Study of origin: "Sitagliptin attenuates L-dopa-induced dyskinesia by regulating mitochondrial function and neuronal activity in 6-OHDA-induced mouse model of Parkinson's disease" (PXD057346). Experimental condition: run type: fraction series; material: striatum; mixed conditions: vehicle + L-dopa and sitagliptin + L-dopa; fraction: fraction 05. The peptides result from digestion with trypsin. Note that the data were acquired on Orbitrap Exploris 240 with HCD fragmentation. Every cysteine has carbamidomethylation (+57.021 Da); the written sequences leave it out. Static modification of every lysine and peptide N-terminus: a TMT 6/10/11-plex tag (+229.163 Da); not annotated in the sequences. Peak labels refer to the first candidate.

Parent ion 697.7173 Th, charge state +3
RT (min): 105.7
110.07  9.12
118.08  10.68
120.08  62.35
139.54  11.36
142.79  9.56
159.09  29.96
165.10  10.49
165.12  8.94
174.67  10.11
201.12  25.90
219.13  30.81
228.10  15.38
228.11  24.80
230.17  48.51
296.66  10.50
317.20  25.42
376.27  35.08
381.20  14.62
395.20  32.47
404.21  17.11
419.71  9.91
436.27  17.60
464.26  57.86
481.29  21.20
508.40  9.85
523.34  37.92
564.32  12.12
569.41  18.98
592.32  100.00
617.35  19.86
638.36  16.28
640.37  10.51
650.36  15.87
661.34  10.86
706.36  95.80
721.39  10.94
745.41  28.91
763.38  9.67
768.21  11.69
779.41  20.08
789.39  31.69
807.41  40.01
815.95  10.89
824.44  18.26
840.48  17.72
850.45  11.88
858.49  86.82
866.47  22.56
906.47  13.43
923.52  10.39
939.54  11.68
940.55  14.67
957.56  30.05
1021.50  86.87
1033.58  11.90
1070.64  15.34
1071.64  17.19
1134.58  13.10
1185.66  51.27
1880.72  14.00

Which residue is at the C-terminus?
The residue is valine (V).

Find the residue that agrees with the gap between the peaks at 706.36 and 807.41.
Gap of 101.05 observed, consistent with residue mass 101.05 for threonine (T).

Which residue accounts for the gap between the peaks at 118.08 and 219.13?
The spacing of 101.05 matches threonine (T), whose residue mass is 101.05.

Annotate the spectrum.
  118.08 y1
  120.08 immonium F
  201.12 y2-H2O
  219.13 y2
  230.17 intact tag
  317.20 b1
  436.27 a2
  464.26 b2
  564.32 a3
  592.32 b3
  617.35 y5
  706.36 b4
  745.41 y6
  779.41 a5
  789.39 b5-H2O
  807.41 b5
  815.95 b12++
  840.48 y7-H2O
  858.49 y7
  906.47 b6
  939.54 y8-H2O
  957.56 y8
  1021.50 b7
  1070.64 y9
  1071.64 y9 iso1
  1134.58 b8
  1185.66 y10

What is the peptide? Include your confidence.
SFQNTVDLVIQRELTV
Match probability: 0.99
Next best: none found